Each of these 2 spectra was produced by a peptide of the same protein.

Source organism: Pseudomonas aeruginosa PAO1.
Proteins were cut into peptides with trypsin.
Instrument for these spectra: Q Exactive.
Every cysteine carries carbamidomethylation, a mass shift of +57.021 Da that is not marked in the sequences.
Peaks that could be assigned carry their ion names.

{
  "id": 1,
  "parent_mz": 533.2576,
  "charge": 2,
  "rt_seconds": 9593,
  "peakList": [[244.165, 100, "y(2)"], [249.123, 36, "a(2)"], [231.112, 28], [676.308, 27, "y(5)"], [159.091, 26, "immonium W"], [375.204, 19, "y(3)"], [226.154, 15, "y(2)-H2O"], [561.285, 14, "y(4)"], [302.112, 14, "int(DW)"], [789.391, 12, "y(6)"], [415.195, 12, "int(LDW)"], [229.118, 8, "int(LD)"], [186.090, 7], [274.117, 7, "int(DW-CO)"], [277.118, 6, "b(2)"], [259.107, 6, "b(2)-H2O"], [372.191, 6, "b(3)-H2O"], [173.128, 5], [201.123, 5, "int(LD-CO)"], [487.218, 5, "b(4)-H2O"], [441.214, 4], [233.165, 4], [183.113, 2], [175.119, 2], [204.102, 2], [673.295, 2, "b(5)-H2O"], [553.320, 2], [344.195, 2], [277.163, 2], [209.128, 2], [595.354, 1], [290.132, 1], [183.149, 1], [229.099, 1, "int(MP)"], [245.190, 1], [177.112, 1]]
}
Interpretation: EFLDWMPK
Posterior probability: 0.99

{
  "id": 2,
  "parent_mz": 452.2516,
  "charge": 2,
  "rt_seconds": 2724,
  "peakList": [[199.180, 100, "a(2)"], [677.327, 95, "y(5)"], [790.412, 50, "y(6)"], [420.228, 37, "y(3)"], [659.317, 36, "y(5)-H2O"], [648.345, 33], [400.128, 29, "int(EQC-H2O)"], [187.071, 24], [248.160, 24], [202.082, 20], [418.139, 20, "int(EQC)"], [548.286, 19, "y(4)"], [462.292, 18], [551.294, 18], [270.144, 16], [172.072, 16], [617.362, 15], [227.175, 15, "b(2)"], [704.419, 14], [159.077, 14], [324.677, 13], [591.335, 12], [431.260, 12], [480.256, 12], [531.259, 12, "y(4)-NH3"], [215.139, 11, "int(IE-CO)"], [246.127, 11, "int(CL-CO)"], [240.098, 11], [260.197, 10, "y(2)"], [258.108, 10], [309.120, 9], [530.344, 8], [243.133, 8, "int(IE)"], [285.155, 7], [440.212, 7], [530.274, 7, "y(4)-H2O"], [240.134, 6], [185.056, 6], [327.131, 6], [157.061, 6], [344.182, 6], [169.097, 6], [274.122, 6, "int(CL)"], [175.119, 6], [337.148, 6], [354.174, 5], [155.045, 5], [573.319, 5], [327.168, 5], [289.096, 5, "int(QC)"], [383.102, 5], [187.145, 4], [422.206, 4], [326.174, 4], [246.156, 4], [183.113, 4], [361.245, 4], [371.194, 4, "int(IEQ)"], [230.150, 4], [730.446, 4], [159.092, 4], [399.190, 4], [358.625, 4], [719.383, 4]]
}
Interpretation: IIEQCLK
Posterior probability: 0.98
Likely also present: DAAPAASFR, 2+, precursor 453.23. Ions: y(1) 175.119, b(2) 187.071, b(3) 258.108, y(4) 480.256, y(5) 551.294, y(6) 648.345, y(7) 719.383

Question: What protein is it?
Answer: NADH-quinone oxidoreductase subunit C/D (nuoC, Q9I0J9).

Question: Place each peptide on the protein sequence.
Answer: EFLDWMPK (376-383), IIEQCLK (473-479).

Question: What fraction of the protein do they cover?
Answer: 15 of the 593 residues, or 3%.